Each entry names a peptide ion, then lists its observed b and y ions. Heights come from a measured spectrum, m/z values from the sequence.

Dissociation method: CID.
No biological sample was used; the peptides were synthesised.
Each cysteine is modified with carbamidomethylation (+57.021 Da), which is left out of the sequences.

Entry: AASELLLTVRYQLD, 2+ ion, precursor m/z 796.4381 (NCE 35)
247.129  2 "y2",
375.187  2 "y3",
447.738  1 "y7 2+",
472.240  2 "b5",
504.280  1 "y8 2+",
527.816  7 "b10 2+",
538.251  12 "y4",
585.324  6 "b6",
609.348  7 "b11 2+",
617.364  5 "y10 2+",
673.377  35 "b12 2+",
681.885  8 "y11 2+",
694.352  33 "y5",
698.408  14 "b7",
725.401  11 "y12 2+",
729.919  100 "b13 2+",
760.920  9 "y13 2+",
799.456  1 "b8",
894.468  22 "y7",
898.524  4 "b9",
1007.552  13 "y8",
1054.625  35 "b10",
1120.636  7 "y9",
1217.689  10 "b11",
1345.747  20 "b12",
1362.763  2 "y11"

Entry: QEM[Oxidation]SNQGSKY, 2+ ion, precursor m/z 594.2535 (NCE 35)
182.081  33 "y1",
258.108  14 "b2",
291.648  5 "y5 2+",
310.176  62 "y2",
397.208  29 "y3",
405.144  10 "b3",
454.230  100 "y4",
465.703  29 "y8 2+",
492.176  14 "b4",
503.717  52 "b9 2+",
530.224  24 "y9 2+",
582.288  33 "y5",
606.219  5 "b5",
696.331  38 "y6",
734.277  14 "b6",
783.363  71 "y7",
791.299  14 "b7",
878.331  43 "b8",
930.399  48 "y8",
1006.426  19 "b9",
1059.441  5 "y9"

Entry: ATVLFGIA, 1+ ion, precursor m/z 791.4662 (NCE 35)
385.245  3 "b4",
407.229  3 "y4",
520.313  4 "y5",
532.313  8 "b5",
589.334  12 "b6",
619.381  2 "y6",
702.419  100 "b7"

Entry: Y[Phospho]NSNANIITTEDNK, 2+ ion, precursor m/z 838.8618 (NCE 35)
261.156  2 "y2",
358.080  9 "b2",
376.183  4 "y3",
445.112  2 "b3",
467.248  2 "y8 2+",
505.225  8 "y4",
524.269  2 "y9 2+",
559.155  3 "b4",
606.273  21 "y5",
630.192  8 "b5",
660.326  4 "y12 2+",
707.321  66 "y6",
717.347  3 "y13 2+",
744.235  12 "b6",
820.405  100 "y7",
857.319  16 "b7",
933.489  11 "y8",
970.403  25 "b8",
1047.532  16 "y9",
1071.451  7 "b9",
1118.569  11 "y10",
1172.498  4 "b10",
1232.612  6 "y11",
1301.541  6 "b11",
1319.644  9 "y12",
1416.568  5 "b12",
1530.611  1 "b13"

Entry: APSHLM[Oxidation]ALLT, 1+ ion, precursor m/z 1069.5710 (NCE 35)
506.272  4 "b5",
653.308  6 "b6",
724.345  8 "b7",
814.449  10 "y7",
837.429  41 "b8",
901.481  5 "y8",
950.513  100 "b9",
998.534  1 "y9"

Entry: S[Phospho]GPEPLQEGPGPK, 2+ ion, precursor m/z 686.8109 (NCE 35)
225.027  1 "b2",
244.166  2 "y2",
301.187  6 "y3",
398.240  8 "y4",
451.122  13 "b4",
455.261  20 "y5",
461.753  4 "y9 2+",
526.275  1 "y10 2+",
574.801  20 "y11 2+",
584.304  20 "y6",
603.312  7 "y12 2+",
661.259  7 "b6",
712.362  23 "y7",
789.318  5 "b7",
825.446  2 "y8",
918.360  6 "b8",
922.499  100 "y9",
975.382  3 "b9",
1051.542  28 "y10",
1072.435  2 "b10",
1129.456  2 "b11",
1226.509  2 "b12"

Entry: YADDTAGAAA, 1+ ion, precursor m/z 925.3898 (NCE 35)
350.135  2 "b3",
465.162  3 "b4",
566.209  3 "b5",
637.246  9 "b6",
691.289  3 "y8",
694.268  8 "b7",
765.305  63 "b8",
836.342  100 "b9"

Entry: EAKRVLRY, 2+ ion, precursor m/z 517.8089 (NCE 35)
182.081  77 "y1",
201.087  4 "b2",
338.182  14 "y2",
427.272  97 "b7 2+",
697.436  21 "b6",
853.537  100 "b7"

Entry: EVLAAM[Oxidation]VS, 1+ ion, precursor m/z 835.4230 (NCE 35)
352.154  4 "y3",
423.191  4 "y4",
484.277  5 "b5",
494.228  5 "y5",
607.312  13 "y6",
631.312  28 "b6",
730.380  100 "b7"